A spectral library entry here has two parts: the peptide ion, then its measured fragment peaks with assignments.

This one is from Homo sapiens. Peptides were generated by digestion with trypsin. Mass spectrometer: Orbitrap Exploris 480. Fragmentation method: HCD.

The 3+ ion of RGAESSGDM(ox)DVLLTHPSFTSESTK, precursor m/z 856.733
moz=120.081 | y=5 | ion=Imm-F / moz=129.102 | y=20 | ion=y1-H2O / moz=130.086 | y=9 | ion=y1-NH3 / moz=136.076 | y=5 /
moz=147.113 | y=16 | ion=y1 / moz=186.124 | y=5 / moz=211.119 | y=5 | ion=internal TH-CO / moz=215.139 | y=5 | ion=internal LT /
moz=235.119 | y=5 | ion=internal HP / moz=239.114 | y=5 | ion=internal TH / moz=248.161 | y=11 | ion=y2 / moz=252.109 | y=6 /
moz=310.211 | y=2 / moz=335.193 | y=10 | ion=y3 / moz=352.198 | y=2 | ion=internal LTH / moz=379.722 | y=4 /
moz=398.203 | y=2 / moz=414.209 | y=6 | ion=b4 / moz=428.215 | y=3 / moz=454.181 | y=6 | ion=b9++ /
moz=476.270 | y=3 / moz=479.698 | y=4 / moz=492.238 | y=7 | ion=y9++ / moz=511.695 | y=20 | ion=b10++ /
moz=547.234 | y=11 / moz=551.762 | y=8 | ion=y10-H2O++ / moz=560.766 | y=16 | ion=y10++ / moz=561.225 | y=11 | ion=b11++ /
moz=611.292 | y=3 | ion=y11++ / moz=617.772 | y=6 | ion=b12++ / moz=649.284 | y=3 | ion=internal PSFTSE / moz=652.315 | y=6 | ion=y6 /
moz=667.836 | y=5 | ion=y12++ / moz=758.442 | y=26 / moz=760.322 | y=14 | ion=b8 / moz=779.368 | y=6 /
moz=784.362 | y=8 | ion=b15-H2O++ / moz=793.365 | y=8 | ion=b15++ / moz=835.401 | y=56 | ion=p-CH4SO+++ / moz=928.550 | y=4 /
moz=958.386 | y=12 | ion=b10-CH4SO / moz=965.458 | y=6 | ion=y9-H2O / moz=983.469 | y=100 | ion=y9 / moz=1022.386 | y=26 | ion=b10 /
moz=1042.592 | y=8 / moz=1057.454 | y=8 | ion=b11-CH4SO / moz=1102.517 | y=5 | ion=y10-H2O / moz=1117.511 | y=7 | ion=b21++ /
moz=1120.523 | y=18 | ion=y10 / moz=1121.444 | y=25 | ion=b11 / moz=1170.547 | y=11 / moz=1211.544 | y=4 | ion=b23++ /
moz=1221.574 | y=21 | ion=y11 / moz=1234.538 | y=15 | ion=b12 / moz=1283.622 | y=7 | ion=b13-CH4SO / moz=1334.662 | y=14 | ion=y12 /
moz=1347.623 | y=10 | ion=b13 / moz=1366.659 | y=5 / moz=1384.666 | y=8 | ion=b14-CH4SO / moz=1430.656 | y=8 | ion=b14-H2O /
moz=1447.745 | y=7 | ion=y13 / moz=1448.672 | y=16 | ion=b14 / moz=1467.671 | y=5 / moz=1585.719 | y=5 | ion=b15
Certainty: 99%

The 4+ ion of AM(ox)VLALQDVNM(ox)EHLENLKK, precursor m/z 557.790
moz=120.081 | y=11 / moz=129.102 | y=33 | ion=y1-H2O / moz=130.086 | y=7 | ion=y1-NH3 / moz=136.076 | y=19 /
moz=147.113 | y=10 | ion=y1 / moz=172.115 | y=19 / moz=217.137 | y=100 / moz=219.080 | y=9 | ion=b2 /
moz=245.132 | y=22 / moz=275.208 | y=5 | ion=y2 / moz=292.129 | y=4 / moz=294.149 | y=4 /
moz=317.182 | y=3 / moz=318.148 | y=10 | ion=b3 / moz=344.164 | y=2 / moz=381.180 | y=7 /
moz=389.185 | y=5 / moz=403.201 | y=4 / moz=431.232 | y=9 | ion=b4 / moz=436.727 | y=5 /
moz=438.270 | y=6 | ion=b5-CH4SO / moz=446.224 | y=3 / moz=474.275 | y=5 | ion=a5 / moz=502.269 | y=19 | ion=b5 /
moz=510.222 | y=8 / moz=545.291 | y=4 / moz=551.357 | y=3 | ion=b6-CH4SO / moz=609.289 | y=12 /
moz=635.324 | y=8 / moz=636.324 | y=9 | ion=y10++ / moz=660.319 | y=7 / moz=691.867 | y=10 /
moz=724.318 | y=14 / moz=743.369 | y=9 | ion=y12++ / moz=766.887 | y=5 / moz=798.886 | y=6 | ion=y13-NH3++ /
moz=807.388 | y=40 / moz=853.374 | y=2 / moz=871.386 | y=62 / moz=872.378 | y=8 /
moz=881.518 | y=5 | ion=y7 / moz=902.494 | y=2 / moz=915.511 | y=2 / moz=920.473 | y=4 /
moz=984.475 | y=8 / moz=985.466 | y=1 / moz=997.441 | y=1 / moz=1003.543 | y=3 /
moz=1010.561 | y=3 | ion=y8 / moz=1099.452 | y=1 / moz=1132.576 | y=4 / moz=1157.583 | y=1 /
moz=1170.411 | y=1 / moz=1211.529 | y=2 / moz=1323.586 | y=1
Certainty: 99%